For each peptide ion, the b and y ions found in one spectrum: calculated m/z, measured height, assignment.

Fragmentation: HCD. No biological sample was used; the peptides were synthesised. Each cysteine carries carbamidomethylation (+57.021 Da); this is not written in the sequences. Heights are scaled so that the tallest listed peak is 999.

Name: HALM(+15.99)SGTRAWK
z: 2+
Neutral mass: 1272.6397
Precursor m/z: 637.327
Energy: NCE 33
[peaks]
147.113 ... 197 <y1>;
209.103 ... 999 <b2>;
307.142 ... 47 <b6^2>;
322.187 ... 178 <b3>;
333.192 ... 47 <y2>;
469.223 ... 56 <b4>;
564.274 ... 147 <b10^2>;
568.798 ... 131 <y10^2>;
718.399 ... 66 <y6>;
805.432 ... 157 <y7>;
870.425 ... 42 <b8>;
941.462 ... 46 <b9>;
952.467 ... 139 <y8>;
1065.551 ... 375 <y9>;
1127.542 ... 50 <b10>;
1136.588 ... 146 <y10>
//

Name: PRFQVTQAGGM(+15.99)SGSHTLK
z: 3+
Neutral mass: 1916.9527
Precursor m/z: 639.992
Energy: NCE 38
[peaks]
147.113 ... 717 <y1>;
254.161 ... 275 <b2>;
260.197 ... 71 <y2>;
265.148 ... 271 <b4^2>;
361.245 ... 128 <y3>;
365.198 ... 285 <y7^2>;
365.206 ... 285 <b6^2>;
498.303 ... 118 <y4>;
529.288 ... 999 <b4>;
585.336 ... 125 <y5>;
628.357 ... 674 <b5>;
642.357 ... 301 <y6>;
729.389 ... 935 <y7>;
729.404 ... 935 <b6>;
857.463 ... 420 <b7>;
876.424 ... 82 <y8>;
933.446 ... 89 <y9>;
985.521 ... 218 <b9>;
990.467 ... 322 <y10>;
1042.543 ... 117 <b10>
//

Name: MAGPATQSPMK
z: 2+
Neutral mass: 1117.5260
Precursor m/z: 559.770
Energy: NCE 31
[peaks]
147.113 ... 171 <y1>;
203.085 ... 402 <b2>;
260.106 ... 223 <b3>;
278.153 ... 49 <y2>;
375.206 ... 319 <y3>;
428.196 ... 18 <b5>;
430.221 ... 971 <y8^2>;
458.731 ... 318 <y9^2>;
462.238 ... 310 <y4>;
494.250 ... 33 <y10^2>;
590.297 ... 201 <y5>;
691.344 ... 616 <y6>;
762.381 ... 626 <y7>;
859.434 ... 478 <y8>;
916.456 ... 999 <y9>;
987.493 ... 455 <y10>
//

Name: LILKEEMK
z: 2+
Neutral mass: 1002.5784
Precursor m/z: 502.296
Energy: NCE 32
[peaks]
147.113 ... 160 <y1>;
227.175 ... 355 <b2>;
278.153 ... 214 <y2>;
332.670 ... 21 <y5^2>;
340.259 ... 24 <b3>;
389.212 ... 178 <y6^2>;
407.196 ... 63 <y3>;
445.754 ... 175 <y7^2>;
468.354 ... 11 <b4>;
536.238 ... 185 <y4>;
597.397 ... 28 <b5>;
664.333 ... 317 <y5>;
726.440 ... 95 <b6>;
777.417 ... 999 <y6>;
857.480 ... 29 <b7>;
890.502 ... 123 <y7>
//

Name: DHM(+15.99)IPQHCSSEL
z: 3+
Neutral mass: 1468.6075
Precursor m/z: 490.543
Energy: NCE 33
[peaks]
132.102 ... 999 <y1>;
253.093 ... 771 <b2>;
261.145 ... 17 <y2>;
400.129 ... 474 <b3>;
438.195 ... 117 <b7^2>;
513.213 ... 332 <b4>;
518.210 ... 168 <b8^2>;
561.726 ... 120 <b9^2>;
605.242 ... 78 <b10^2>;
669.764 ... 64 <b11^2>;
738.324 ... 62 <b6>;
875.383 ... 48 <b7>
//

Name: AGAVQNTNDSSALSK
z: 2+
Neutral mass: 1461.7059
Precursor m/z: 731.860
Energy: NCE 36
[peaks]
129.066 ... 226 <b2>;
147.113 ... 155 <y1>;
200.103 ... 999 <b3>;
234.145 ... 391 <y2>;
299.171 ... 214 <b4>;
347.229 ... 206 <y3>;
418.266 ... 199 <y4>;
427.230 ... 29 <b5>;
505.298 ... 172 <y5>;
592.330 ... 260 <y6>;
707.357 ... 132 <y7>;
821.400 ... 191 <y8>;
922.448 ... 263 <y9>;
1036.491 ... 359 <y10>;
1164.549 ... 127 <y11>
//

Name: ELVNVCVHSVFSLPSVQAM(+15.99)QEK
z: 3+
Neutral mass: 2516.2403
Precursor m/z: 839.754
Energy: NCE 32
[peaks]
147.113 ... 98 <y1>;
243.134 ... 454 <b2>;
342.202 ... 64 <b3>;
404.214 ... 49 <y3>;
456.245 ... 61 <b4>;
517.253 ... 492 <y9^2>;
519.755 ... 45 <b9^2>;
551.249 ... 121 <y4>;
622.286 ... 210 <y5>;
686.340 ... 116 <b12^2>;
750.345 ... 232 <y6>;
849.413 ... 106 <y7>;
936.445 ... 213 <y8>;
951.472 ... 73 <b8>;
1033.498 ... 999 <y9>;
1121.553 ... 56 <b20^2>;
1137.572 ... 77 <b10>;
1146.582 ... 49 <y10>;
1233.614 ... 66 <y11>;
1284.641 ... 57 <b11>;
1380.683 ... 82 <y12>
//

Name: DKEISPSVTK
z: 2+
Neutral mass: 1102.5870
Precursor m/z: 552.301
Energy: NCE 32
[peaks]
147.113 ... 143 <y1>;
244.129 ... 383 <b2>;
248.160 ... 250 <y2>;
347.229 ... 51 <y3>;
373.172 ... 480 <b3>;
434.261 ... 34 <y4>;
479.248 ... 11 <b9^2>;
486.256 ... 190 <b4>;
494.787 ... 279 <y9^2>;
531.314 ... 452 <y5>;
573.288 ... 58 <b5>;
618.346 ... 707 <y6>;
731.430 ... 762 <y7>;
757.373 ... 23 <b7>;
856.441 ... 65 <b8>;
860.472 ... 999 <y8>;
957.489 ... 29 <b9>
//

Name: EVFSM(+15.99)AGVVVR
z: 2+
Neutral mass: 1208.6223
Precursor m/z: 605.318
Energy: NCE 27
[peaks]
175.119 ... 158 <y1>;
229.118 ... 437 <b2>;
274.187 ... 164 <y2>;
373.256 ... 350 <y3>;
374.213 ... 165 <y7^2>;
376.187 ... 72 <b3>;
417.729 ... 203 <y8^2>;
463.219 ... 38 <b4>;
472.324 ... 113 <y4>;
491.263 ... 624 <y9^2>;
529.346 ... 760 <y5>;
540.797 ... 19 <y10^2>;
600.383 ... 999 <y6>;
610.254 ... 18 <b5>;
681.291 ... 21 <b6>;
738.313 ... 13 <b7>;
747.418 ... 487 <y7>;
834.450 ... 873 <y8>;
837.381 ... 19 <b8>;
936.450 ... 16 <b9>;
981.519 ... 786 <y9>
//

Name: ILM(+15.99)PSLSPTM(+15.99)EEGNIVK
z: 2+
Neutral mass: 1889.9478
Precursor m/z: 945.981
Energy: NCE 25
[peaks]
147.113 ... 28 <y1>;
227.175 ... 150 <b2>;
246.181 ... 44 <y2>;
359.265 ... 13 <y3>;
374.211 ... 536 <b3>;
471.264 ... 7 <b4>;
473.308 ... 9 <y4>;
530.330 ... 35 <y5>;
558.296 ... 58 <b5>;
567.279 ... 35 <y10^2>;
610.795 ... 26 <y11^2>;
659.372 ... 26 <y6>;
667.337 ... 9 <y12^2>;
671.380 ... 127 <b6>;
710.853 ... 14 <y13^2>;
758.412 ... 104 <b7>;
759.379 ... 786 <y14^2>;
788.415 ... 23 <y7>;
832.897 ... 638 <y15^2>;
889.439 ... 47 <y16^2>;
935.450 ... 15 <y8>;
1036.498 ... 16 <y9>;
1103.547 ... 6 <b10>;
1133.551 ... 437 <y10>;
1220.583 ... 415 <y11>;
1232.590 ... 7 <b11>;
1333.667 ... 88 <y12>;
1361.633 ... 9 <b12>;
1418.654 ... 2 <b13>;
1420.699 ... 43 <y13>;
1517.752 ... 999 <y14>;
1532.697 ... 7 <b14>;
1645.781 ... 9 <b15>;
1664.787 ... 19 <y15>;
1744.850 ... 8 <b16>
//

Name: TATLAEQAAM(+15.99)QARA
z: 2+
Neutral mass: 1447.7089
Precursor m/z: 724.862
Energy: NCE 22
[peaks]
173.092 ... 121 <b2>;
246.156 ... 823 <y2>;
274.140 ... 334 <b3>;
317.193 ... 312 <y3>;
387.224 ... 261 <b4>;
445.252 ... 409 <y4>;
458.261 ... 400 <b5>;
496.235 ... 34 <y9^2>;
531.753 ... 86 <y10^2>;
587.304 ... 273 <b6>;
588.296 ... 261 <y11^2>;
592.287 ... 526 <y5>;
638.819 ... 661 <y12^2>;
663.324 ... 886 <y6>;
674.338 ... 47 <y13^2>;
680.338 ... 999 <b13^2>;
715.362 ... 341 <b7>;
734.361 ... 858 <y7>;
786.399 ... 341 <b8>;
857.436 ... 156 <b9>;
862.420 ... 731 <y8>;
991.463 ... 954 <y9>;
1004.472 ... 151 <b10>;
1062.500 ... 812 <y10>;
1132.530 ... 109 <b11>;
1175.584 ... 156 <y11>;
1203.567 ... 326 <b12>;
1276.631 ... 49 <y12>
//

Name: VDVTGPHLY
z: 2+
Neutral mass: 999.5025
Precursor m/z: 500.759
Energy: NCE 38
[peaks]
182.081 ... 79 <y1>;
215.103 ... 999 <b2>;
265.142 ... 5 <y4^2>;
295.165 ... 43 <y2>;
314.171 ... 78 <b3>;
344.177 ... 9 <y6^2>;
410.222 ... 5 <b8^2>;
415.219 ... 30 <b4>;
432.224 ... 305 <y3>;
472.240 ... 7 <b5>;
529.277 ... 310 <y4>;
569.293 ... 10 <b6>;
586.298 ... 389 <y5>;
687.346 ... 573 <y6>;
706.352 ... 13 <b7>;
786.414 ... 261 <y7>;
901.441 ... 336 <y8>
//

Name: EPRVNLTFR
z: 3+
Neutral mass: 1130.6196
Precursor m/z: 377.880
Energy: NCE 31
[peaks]
161.597 ... 13 <y2^2>;
175.119 ... 420 <y1>;
212.121 ... 17 <y3^2>;
268.663 ... 2 <y4^2>;
322.187 ... 999 <y2>;
383.204 ... 7 <b3>;
423.235 ... 935 <y3>;
453.269 ... 21 <y7^2>;
501.796 ... 111 <y8^2>;
536.319 ... 150 <y4>;
596.315 ... 32 <b5>;
650.362 ... 35 <y5>;
709.399 ... 9 <b6>;
749.430 ... 11 <y6>
//